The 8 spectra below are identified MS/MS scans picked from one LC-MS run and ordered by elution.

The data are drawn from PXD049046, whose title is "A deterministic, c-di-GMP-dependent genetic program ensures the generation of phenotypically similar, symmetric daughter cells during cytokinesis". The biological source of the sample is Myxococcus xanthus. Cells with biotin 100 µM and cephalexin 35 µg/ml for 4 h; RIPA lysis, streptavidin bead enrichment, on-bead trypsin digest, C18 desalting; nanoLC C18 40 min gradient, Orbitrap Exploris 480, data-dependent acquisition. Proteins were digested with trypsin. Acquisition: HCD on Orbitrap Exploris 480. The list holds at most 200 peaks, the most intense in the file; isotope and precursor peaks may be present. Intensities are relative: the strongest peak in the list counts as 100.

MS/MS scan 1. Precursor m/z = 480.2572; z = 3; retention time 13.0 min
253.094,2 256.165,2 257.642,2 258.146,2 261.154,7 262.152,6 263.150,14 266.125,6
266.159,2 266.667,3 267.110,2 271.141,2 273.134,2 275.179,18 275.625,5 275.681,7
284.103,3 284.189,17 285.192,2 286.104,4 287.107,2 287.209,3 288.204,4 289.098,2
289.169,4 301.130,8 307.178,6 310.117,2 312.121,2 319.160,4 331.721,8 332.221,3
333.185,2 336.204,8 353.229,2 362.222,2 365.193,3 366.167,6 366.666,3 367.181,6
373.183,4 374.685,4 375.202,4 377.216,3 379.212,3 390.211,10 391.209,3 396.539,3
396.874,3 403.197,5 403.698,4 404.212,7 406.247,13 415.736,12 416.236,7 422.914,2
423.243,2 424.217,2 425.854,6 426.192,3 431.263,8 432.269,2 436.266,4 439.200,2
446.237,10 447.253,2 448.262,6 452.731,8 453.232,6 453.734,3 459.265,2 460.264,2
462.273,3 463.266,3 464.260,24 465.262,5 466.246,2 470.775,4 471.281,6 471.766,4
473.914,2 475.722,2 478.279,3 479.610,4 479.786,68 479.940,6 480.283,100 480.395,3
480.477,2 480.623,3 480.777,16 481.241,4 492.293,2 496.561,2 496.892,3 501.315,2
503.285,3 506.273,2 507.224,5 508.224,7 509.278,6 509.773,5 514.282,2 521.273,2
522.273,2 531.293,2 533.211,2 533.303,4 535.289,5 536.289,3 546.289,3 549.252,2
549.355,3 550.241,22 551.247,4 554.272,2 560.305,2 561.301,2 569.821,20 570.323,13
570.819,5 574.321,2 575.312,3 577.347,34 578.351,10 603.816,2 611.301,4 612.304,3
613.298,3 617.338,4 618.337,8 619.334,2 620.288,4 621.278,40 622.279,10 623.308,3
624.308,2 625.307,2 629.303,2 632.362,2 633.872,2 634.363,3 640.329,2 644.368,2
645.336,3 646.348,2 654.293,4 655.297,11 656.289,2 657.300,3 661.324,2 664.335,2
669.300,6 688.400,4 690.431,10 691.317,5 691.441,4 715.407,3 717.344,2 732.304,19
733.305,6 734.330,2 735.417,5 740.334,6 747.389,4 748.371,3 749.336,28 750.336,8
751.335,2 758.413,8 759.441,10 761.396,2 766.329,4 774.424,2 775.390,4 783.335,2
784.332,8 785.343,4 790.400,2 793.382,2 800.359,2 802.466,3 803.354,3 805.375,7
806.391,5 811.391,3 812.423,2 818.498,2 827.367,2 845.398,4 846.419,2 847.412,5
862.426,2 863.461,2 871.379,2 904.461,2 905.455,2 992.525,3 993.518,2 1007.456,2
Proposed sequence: VVHQIIQAC[Carbamidomethyl]QSR
Confidence in the match: firm, 99%
Competing matches: none in contention
Precursor neutral mass: 1437.750 Da
What each peak is: 262.15 (y(2)), 267.11 (y(4)-NH3²⁺), 275.63 (y(4)²⁺), 336.20 (b(3)), 365.19 (int VHQ), 366.17 (y(6)-H2O²⁺), 366.67 (y(6)-H2O²⁺+i), 373.18 (y(3)-NH3), 379.21 (int HQI), 390.21 (y(3)), 436.27 (b(8)-H2O²⁺), 464.26 (b(4)), 465.26 (b(4)+i), 478.28 (int VHQI), 492.29 (int HQII), 533.21 (y(4)-NH3), 549.36 (a(5)), 550.24 (y(4)), 551.25 (y(4)+i), 577.35 (b(5)), 578.35 (b(5)+i), 621.28 (y(5)), 622.28 (y(5)+i), 690.43 (b(6)), 732.30 (y(6)-NH3), 733.31 (y(6)-NH3+i), 749.34 (y(6)), 750.34 (y(6)+i), 751.34 (y(6)+2i), 845.40 (y(7)-NH3), 862.43 (y(7))
Probably co-isolated: SSEFGMGDK [z=2] - 319.16 (y(3)), 507.22 (y(5)), 654.29 (y(6)), 783.34 (y(7))

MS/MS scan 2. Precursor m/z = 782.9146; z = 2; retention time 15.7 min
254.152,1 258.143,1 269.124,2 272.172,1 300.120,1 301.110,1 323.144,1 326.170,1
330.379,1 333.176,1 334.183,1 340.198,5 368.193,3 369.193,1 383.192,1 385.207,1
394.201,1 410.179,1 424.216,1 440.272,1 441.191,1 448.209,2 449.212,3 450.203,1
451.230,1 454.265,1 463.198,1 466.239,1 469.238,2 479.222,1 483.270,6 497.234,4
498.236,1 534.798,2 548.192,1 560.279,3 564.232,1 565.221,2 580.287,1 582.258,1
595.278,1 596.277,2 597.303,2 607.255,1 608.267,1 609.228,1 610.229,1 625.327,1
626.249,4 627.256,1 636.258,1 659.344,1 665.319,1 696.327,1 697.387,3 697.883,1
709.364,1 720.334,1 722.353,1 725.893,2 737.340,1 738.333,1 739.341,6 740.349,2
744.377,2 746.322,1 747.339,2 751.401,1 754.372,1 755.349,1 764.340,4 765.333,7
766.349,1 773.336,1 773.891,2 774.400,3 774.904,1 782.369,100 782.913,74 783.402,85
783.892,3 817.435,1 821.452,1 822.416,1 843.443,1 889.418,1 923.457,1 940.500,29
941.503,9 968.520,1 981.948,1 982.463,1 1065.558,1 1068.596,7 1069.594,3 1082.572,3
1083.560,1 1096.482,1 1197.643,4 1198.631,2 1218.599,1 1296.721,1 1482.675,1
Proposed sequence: GGGPVEKPVFNPPNR
Confidence in the match: firm, 99%
Competing matches: none in contention
Precursor neutral mass: 1563.815 Da
What each peak is: 254.15 (int GPV), 258.14 (int EK), 269.12 (b(4)), 326.17 (int PVE), 340.20 (a(5)), 368.19 (b(5)), 369.19 (b(5)+i), 383.19 (int GPVE), 454.27 (int PVEK), 466.24 (y(4)-NH3), 469.24 (a(6)), 479.22 (b(6)-H2O), 483.27 (y(4)), 497.23 (b(6)), 498.24 (b(6)+i), 534.80 (y(9)²⁺), 580.29 (y(5)-NH3), 597.30 (y(5)), 625.33 (b(7)), 697.39 (y(12)²⁺), 697.88 (y(12)²⁺+i), 725.89 (y(13)²⁺), 744.38 (y(6)), 774.40 (precursor-NH3²⁺), 774.90 (precursor-NH3²⁺+i), 782.91 (precursor²⁺), 821.45 (b(9)), 843.44 (y(7)), 923.46 (y(8)-NH3), 940.50 (y(8)), 941.50 (y(8)+i), 968.52 (b(10)), 1068.60 (y(9)), 1069.59 (y(9)+i), 1082.57 (b(11)), 1197.64 (y(10)), 1296.72 (y(11))

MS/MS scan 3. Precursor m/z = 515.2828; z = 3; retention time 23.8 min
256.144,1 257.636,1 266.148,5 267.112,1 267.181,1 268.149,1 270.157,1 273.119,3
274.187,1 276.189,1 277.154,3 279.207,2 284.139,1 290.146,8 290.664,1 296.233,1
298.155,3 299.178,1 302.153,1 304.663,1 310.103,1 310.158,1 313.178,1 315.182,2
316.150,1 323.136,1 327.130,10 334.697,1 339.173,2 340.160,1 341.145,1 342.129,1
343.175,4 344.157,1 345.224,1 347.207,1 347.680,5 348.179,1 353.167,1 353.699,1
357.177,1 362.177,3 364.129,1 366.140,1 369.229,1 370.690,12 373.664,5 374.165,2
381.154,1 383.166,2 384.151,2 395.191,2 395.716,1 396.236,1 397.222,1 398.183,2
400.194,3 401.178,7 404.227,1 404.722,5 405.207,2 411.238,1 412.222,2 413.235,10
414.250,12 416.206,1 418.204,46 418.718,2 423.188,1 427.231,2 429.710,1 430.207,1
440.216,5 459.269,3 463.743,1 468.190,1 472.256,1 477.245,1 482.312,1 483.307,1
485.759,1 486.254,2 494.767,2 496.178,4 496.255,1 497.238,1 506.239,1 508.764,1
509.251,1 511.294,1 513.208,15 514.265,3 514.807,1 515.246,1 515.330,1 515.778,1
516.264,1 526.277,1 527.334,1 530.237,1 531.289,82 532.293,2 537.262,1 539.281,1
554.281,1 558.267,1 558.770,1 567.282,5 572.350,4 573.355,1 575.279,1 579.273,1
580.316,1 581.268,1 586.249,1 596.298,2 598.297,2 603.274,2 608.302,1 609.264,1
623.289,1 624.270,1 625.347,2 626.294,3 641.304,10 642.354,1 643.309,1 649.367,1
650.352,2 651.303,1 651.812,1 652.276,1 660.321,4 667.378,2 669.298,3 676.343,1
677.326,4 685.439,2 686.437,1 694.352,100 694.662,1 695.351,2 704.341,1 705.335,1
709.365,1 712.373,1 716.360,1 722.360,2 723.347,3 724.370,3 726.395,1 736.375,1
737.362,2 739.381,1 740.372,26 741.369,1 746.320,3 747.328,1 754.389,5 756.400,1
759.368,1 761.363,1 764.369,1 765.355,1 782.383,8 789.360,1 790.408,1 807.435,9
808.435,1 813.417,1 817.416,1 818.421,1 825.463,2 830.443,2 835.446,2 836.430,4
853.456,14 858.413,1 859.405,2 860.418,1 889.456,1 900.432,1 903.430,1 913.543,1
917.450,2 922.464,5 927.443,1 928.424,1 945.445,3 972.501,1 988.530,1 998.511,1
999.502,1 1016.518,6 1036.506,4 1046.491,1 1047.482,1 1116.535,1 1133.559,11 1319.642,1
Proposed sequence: [Gln->pyro-Glu]-QRHPEDIIINAVR
Confidence in the match: good, 90%
Competing matches: none in contention
Precursor neutral mass: 1542.827 Da
What each peak is: 274.19 (y(2)), 316.15 (b(5)²⁺), 345.22 (y(3)), 373.66 (b(6)²⁺), 374.17 (b(6)²⁺+i), 459.27 (y(4)), 572.35 (y(5)), 573.36 (y(5)+i), 685.44 (y(6)), 686.44 (y(6)+i), 746.32 (b(6)), 747.33 (b(6)+i), 859.41 (b(7)), 913.54 (y(8))

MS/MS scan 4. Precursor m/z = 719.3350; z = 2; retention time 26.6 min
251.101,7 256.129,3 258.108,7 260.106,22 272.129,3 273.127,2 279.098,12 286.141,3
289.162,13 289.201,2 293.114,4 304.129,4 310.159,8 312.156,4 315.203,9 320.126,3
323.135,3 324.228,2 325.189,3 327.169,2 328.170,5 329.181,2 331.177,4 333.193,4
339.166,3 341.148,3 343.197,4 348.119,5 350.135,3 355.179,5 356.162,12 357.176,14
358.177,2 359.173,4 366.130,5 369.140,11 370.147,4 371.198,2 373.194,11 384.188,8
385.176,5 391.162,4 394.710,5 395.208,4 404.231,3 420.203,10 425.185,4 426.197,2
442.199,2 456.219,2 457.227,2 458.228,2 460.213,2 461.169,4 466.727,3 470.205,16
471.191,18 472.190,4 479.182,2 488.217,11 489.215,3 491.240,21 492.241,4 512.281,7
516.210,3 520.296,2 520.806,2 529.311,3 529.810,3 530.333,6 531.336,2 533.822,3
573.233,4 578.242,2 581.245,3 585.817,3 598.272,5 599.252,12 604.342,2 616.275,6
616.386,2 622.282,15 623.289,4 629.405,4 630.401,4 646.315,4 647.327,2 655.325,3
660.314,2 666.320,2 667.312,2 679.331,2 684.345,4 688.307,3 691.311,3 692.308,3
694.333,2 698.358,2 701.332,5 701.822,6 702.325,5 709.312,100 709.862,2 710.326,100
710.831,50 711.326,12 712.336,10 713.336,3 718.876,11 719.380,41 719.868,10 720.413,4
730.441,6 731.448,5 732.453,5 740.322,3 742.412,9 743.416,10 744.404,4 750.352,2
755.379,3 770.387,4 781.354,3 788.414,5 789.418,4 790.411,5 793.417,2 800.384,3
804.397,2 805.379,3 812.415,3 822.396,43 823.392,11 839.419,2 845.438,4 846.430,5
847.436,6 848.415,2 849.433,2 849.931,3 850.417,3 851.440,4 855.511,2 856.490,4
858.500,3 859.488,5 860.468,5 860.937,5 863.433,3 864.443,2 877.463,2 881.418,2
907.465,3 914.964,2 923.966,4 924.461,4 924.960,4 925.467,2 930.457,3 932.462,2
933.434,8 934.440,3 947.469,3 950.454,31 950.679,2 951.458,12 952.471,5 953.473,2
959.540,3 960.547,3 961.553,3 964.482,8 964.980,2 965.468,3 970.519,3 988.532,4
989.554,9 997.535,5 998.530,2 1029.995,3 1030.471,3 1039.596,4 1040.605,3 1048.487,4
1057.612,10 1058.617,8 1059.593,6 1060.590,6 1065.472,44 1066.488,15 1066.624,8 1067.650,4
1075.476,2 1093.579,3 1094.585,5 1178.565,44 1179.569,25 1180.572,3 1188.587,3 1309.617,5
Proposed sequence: QMLDQISMAMGGR
Confidence in the match: firm, 99%
Competing matches: none in contention
Precursor neutral mass: 1436.655 Da
What each peak is: 260.11 (b(2)), 289.16 (y(3)), 329.18 (int QIS), 355.18 (b(3)-H2O), 356.16 (b(3)-NH3), 357.18 (int LDQ), 358.18 (int LDQ+i), 373.19 (b(3)), 420.20 (y(4)), 466.73 (y(9)-H2O²⁺), 470.21 (b(4)-H2O), 471.19 (b(4)-NH3), 488.22 (b(4)), 491.24 (y(5)), 492.24 (y(5)+i), 599.25 (b(5)-NH3), 616.28 (b(5)), 622.28 (y(6)), 623.29 (y(6)+i), 709.31 (y(7)), 710.33 (precursor-H2O²⁺), 710.83 (precursor-H2O²⁺+i), 822.40 (y(8)), 823.39 (y(8)+i), 933.43 (y(9)-NH3), 934.44 (y(9)-NH3+i), 950.45 (y(9)), 951.46 (y(9)+i), 1065.47 (y(10)), 1178.57 (y(11)), 1179.57 (y(11)+i), 1180.57 (y(11)+2i), 1309.62 (y(12))

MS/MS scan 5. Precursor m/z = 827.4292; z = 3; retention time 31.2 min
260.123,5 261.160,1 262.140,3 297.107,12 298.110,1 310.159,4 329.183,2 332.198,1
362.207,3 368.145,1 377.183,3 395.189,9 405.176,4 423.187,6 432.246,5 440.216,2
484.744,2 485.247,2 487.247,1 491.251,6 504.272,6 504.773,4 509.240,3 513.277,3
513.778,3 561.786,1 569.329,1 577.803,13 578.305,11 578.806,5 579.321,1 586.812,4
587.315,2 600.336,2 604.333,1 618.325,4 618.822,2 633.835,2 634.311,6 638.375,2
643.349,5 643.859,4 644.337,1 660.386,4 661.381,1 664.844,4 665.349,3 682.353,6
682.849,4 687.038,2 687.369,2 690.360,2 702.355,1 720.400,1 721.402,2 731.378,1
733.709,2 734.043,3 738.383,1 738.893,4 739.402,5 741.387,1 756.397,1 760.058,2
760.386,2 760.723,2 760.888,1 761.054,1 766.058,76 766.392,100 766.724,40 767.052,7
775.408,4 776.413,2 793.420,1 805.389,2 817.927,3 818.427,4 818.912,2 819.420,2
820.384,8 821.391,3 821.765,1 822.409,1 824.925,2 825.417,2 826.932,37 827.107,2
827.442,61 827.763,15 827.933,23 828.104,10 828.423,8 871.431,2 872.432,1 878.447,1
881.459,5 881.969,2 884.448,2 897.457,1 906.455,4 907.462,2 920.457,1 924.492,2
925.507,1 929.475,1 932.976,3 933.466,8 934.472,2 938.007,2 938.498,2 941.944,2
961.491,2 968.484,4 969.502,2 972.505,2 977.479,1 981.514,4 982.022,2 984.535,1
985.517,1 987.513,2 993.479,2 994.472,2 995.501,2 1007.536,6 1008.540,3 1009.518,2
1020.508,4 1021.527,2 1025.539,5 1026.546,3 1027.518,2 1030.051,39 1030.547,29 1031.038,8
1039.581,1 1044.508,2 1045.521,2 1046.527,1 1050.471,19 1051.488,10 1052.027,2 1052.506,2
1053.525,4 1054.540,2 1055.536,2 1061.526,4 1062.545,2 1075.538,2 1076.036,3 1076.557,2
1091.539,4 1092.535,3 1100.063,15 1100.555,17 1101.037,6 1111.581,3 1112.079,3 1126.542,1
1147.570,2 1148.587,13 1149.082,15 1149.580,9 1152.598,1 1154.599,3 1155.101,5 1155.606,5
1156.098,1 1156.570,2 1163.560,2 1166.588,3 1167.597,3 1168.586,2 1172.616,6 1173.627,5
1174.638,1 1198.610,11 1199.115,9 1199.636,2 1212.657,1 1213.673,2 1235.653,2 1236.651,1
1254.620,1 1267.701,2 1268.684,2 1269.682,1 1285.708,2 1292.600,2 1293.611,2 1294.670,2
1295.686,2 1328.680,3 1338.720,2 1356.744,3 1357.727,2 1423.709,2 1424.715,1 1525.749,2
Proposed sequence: AIPPEVRPYEPGLQLWSDGLDK
Confidence in the match: good, 90%
Competing matches: none in contention
Precursor neutral mass: 2479.266 Da
What each peak is: 262.14 (y(2)), 432.25 (y(4)), 634.31 (y(6)), 664.84 (y(12)²⁺), 665.35 (y(12)²⁺+i), 733.71 (y(19)³⁺), 734.04 (y(19)³⁺+i), 766.06 (y(20)³⁺), 766.39 (y(20)³⁺+i), 766.72 (y(20)³⁺+2i), 767.05 (y(20)³⁺+3i), 820.38 (y(7)), 821.39 (y(7)+i), 821.77 (precursor-NH3³⁺), 933.47 (y(8)), 934.47 (y(8)+i), 1044.51 (y(9)-NH3), 1053.53 (b(19)²⁺), 1061.53 (y(9)), 1091.54 (y(19)-NH3²⁺), 1100.06 (y(19)²⁺), 1100.56 (y(19)²⁺+i), 1148.59 (y(20)²⁺), 1149.08 (y(20)²⁺+i), 1149.58 (y(20)²⁺+2i), 1152.60 (b(10)), 1328.68 (y(12))

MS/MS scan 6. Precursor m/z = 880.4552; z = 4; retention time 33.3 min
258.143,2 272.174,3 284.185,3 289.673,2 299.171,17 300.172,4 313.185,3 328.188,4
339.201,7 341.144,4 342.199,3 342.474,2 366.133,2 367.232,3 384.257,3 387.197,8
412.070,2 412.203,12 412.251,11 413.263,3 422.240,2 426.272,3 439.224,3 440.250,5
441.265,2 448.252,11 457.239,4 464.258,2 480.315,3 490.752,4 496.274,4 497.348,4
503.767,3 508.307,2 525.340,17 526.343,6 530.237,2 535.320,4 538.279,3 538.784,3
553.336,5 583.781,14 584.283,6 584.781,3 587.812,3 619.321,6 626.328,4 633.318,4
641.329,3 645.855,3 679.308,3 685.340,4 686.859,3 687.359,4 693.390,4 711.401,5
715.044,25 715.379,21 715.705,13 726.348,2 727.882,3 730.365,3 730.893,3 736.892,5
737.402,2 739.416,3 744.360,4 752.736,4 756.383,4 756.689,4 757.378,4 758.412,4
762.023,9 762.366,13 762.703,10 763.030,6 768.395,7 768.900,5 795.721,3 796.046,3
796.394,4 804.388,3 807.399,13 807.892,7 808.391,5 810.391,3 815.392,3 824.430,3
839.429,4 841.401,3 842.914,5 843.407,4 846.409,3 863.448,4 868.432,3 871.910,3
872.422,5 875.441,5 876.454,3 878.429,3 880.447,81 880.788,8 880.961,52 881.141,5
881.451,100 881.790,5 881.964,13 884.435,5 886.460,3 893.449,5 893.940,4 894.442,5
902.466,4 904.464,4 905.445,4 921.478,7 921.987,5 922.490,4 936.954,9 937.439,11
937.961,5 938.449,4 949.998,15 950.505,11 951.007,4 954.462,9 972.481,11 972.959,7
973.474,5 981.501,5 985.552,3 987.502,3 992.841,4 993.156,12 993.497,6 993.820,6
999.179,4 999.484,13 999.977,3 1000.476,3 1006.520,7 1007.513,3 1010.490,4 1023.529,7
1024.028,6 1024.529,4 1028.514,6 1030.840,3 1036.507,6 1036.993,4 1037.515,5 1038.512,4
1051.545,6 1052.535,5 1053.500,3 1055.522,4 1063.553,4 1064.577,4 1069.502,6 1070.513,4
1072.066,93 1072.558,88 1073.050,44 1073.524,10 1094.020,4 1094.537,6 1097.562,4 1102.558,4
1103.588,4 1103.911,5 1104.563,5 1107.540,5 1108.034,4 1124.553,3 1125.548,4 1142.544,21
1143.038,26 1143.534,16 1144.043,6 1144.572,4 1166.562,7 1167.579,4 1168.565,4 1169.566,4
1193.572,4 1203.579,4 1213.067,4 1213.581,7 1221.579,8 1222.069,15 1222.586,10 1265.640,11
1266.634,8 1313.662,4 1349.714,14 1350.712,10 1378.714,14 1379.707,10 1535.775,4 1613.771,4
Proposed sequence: VAQLLPLQTLGTPDQASTAGSTSLVDFKYEPDR
Confidence in the match: firm, 99%
Competing matches: none in contention
Precursor neutral mass: 3517.792 Da
What each peak is: 299.17 (b(3)), 300.17 (b(3)+i), 328.19 (int LVD), 339.20 (int PLQ), 341.14 (int PDQ), 387.20 (y(3)), 412.25 (b(4)), 426.27 (int AQLL), 440.25 (int PLQT), 497.35 (a(5)), 508.31 (b(5)-NH3), 525.34 (b(5)), 526.34 (b(5)+i), 553.34 (int PLQTL), 641.33 (y(10)²⁺), 679.31 (y(5)), 762.02 (y(21)³⁺), 795.72 (y(22)³⁺), 807.40 (y(6)), 842.91 (y(15)²⁺), 884.44 (y(16)-H2O²⁺), 893.45 (y(16)²⁺), 936.95 (y(17)²⁺), 937.44 (y(7)-NH3), 938.45 (y(7)-NH3+i), 954.46 (y(7)), 972.48 (y(18)²⁺), 1036.51 (y(19)²⁺), 1069.50 (y(8)), 1070.51 (y(8)+i), 1094.02 (y(20)²⁺), 1142.54 (y(21)²⁺), 1143.04 (y(21)²⁺+i), 1143.53 (y(21)²⁺+2i), 1144.04 (y(21)²⁺+3i), 1168.57 (y(9)), 1169.57 (y(9)+i), 1213.07 (y(23)-NH3²⁺), 1221.58 (y(23)²⁺), 1613.77 (y(14))

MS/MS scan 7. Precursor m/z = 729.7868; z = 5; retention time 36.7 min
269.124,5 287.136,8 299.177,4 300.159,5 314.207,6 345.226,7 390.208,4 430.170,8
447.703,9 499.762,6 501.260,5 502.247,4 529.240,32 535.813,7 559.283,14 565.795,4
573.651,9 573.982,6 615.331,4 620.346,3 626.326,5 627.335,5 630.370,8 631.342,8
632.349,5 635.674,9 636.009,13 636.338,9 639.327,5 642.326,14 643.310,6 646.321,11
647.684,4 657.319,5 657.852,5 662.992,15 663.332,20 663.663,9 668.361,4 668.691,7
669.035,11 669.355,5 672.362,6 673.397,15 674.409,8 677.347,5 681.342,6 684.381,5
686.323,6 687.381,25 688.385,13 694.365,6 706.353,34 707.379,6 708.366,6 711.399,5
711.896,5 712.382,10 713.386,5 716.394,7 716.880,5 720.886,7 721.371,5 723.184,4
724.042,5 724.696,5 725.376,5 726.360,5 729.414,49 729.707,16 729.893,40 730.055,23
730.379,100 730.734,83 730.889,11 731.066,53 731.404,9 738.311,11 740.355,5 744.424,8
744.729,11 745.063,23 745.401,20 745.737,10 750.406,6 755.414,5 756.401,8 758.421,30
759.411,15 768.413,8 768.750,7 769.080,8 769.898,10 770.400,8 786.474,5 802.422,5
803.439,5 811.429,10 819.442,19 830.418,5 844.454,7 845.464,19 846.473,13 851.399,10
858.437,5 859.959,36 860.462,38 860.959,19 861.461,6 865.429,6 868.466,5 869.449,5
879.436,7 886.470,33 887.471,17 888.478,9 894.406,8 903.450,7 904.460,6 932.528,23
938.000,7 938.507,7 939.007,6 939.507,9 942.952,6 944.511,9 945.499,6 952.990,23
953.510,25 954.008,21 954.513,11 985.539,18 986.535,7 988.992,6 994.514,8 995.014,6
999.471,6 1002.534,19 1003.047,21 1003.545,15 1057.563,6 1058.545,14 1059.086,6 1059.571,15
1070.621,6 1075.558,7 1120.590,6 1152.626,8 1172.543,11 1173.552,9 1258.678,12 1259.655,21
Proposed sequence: KGVTLLHVDREVANADWVLDAAGTQVQAGDAVVAR
Confidence in the match: good, 90%
Competing matches: none in contention
Precursor neutral mass: 3643.898 Da
What each peak is: 269.12 (int GTQ-H2O), 287.14 (int GTQ), 300.16 (int EVA), 314.21 (int VTL), 345.23 (y(3)), 573.65 (b(16)³⁺), 573.98 (b(16)³⁺+i), 627.34 (y(13)-H2O²⁺), 630.37 (y(6)), 635.67 (b(17)³⁺), 636.01 (b(17)³⁺+i), 636.34 (b(17)³⁺+2i), 668.69 (b(18)³⁺), 669.36 (y(7)-H2O), 687.38 (y(7)), 688.39 (y(7)+i), 707.38 (y(15)²⁺), 744.73 (b(20)³⁺), 745.06 (b(20)³⁺+i), 745.40 (b(20)³⁺+2i), 745.74 (b(20)³⁺+3i), 758.42 (y(8)), 768.41 (b(21)³⁺), 768.75 (b(21)³⁺+i), 769.08 (b(21)³⁺+2i), 859.96 (b(16)²⁺), 860.46 (b(16)²⁺+i), 860.96 (b(16)²⁺+2i), 861.46 (b(16)²⁺+3i), 868.47 (y(9)-H2O), 869.45 (y(9)-NH3), 886.47 (y(9)), 887.47 (y(9)+i), 888.48 (y(9)+2i), 952.99 (b(17)²⁺), 985.54 (y(10)), 986.54 (y(10)+i), 1002.53 (b(18)²⁺), 1059.09 (b(19)²⁺)

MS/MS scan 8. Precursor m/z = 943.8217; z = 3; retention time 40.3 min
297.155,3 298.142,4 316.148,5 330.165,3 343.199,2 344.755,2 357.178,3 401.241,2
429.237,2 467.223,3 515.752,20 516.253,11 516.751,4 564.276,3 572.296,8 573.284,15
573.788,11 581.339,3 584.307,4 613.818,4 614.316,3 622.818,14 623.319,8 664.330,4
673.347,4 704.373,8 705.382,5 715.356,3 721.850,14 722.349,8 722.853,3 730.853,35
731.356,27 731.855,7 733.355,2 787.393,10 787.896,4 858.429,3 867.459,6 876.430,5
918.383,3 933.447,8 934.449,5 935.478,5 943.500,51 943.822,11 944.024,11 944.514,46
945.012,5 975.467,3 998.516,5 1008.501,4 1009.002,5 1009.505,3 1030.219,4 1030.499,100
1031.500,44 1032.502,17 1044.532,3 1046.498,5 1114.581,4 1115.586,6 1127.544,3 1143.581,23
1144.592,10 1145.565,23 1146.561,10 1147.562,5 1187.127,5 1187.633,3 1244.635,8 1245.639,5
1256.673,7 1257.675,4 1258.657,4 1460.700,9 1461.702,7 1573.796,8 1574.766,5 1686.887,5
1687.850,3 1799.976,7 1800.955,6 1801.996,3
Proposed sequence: EALAGDRFDAVVTDLILPGGDGMEVLR
Confidence in the match: firm, 99%
Competing matches: none in contention
Precursor neutral mass: 2828.443 Da
What each peak is: 298.14 (int VTD-H2O), 316.15 (int VTD), 330.17 (int TDL), 357.18 (b(7)²⁺), 429.24 (int VTDL), 467.22 (y(9)²⁺), 515.75 (y(10)²⁺), 516.25 (y(10)²⁺+i), 516.75 (y(10)²⁺+2i), 564.28 (b(11)-H2O²⁺), 572.30 (y(11)²⁺), 573.28 (b(11)²⁺), 573.79 (b(11)²⁺+i), 613.82 (b(12)-H2O²⁺), 614.32 (b(12)-H2O²⁺+i), 622.82 (b(12)²⁺), 623.32 (b(12)²⁺+i), 664.33 (b(13)-H2O²⁺), 673.35 (b(13)²⁺), 704.37 (y(6)), 705.38 (y(6)+i), 721.85 (b(14)-H2O²⁺), 722.35 (b(14)-H2O²⁺+i), 722.85 (b(14)-H2O²⁺+2i), 730.85 (b(14)²⁺), 731.36 (b(14)²⁺+i), 731.86 (b(14)²⁺+2i), 787.39 (b(15)²⁺), 787.90 (b(15)²⁺+i), 858.43 (y(8)-H2O), 876.43 (y(8)), 933.45 (y(9)), 934.45 (y(9)+i), 943.82 (precursor³⁺), 975.47 (b(9)), 1030.50 (y(10)), 1031.50 (y(10)+i), 1032.50 (y(10)+2i), 1046.50 (b(10)), 1127.54 (b(11)-H2O), 1143.58 (y(11)), 1144.59 (y(11)+i), 1145.57 (b(11)), 1146.56 (b(11)+i), 1147.56 (b(11)+2i), 1244.64 (b(12)), 1245.64 (b(12)+i), 1256.67 (y(12)), 1257.68 (y(12)+i), 1258.66 (y(24)²⁺), 1460.70 (b(14)), 1461.70 (b(14)+i), 1573.80 (b(15)), 1686.89 (b(16)), 1799.98 (b(17))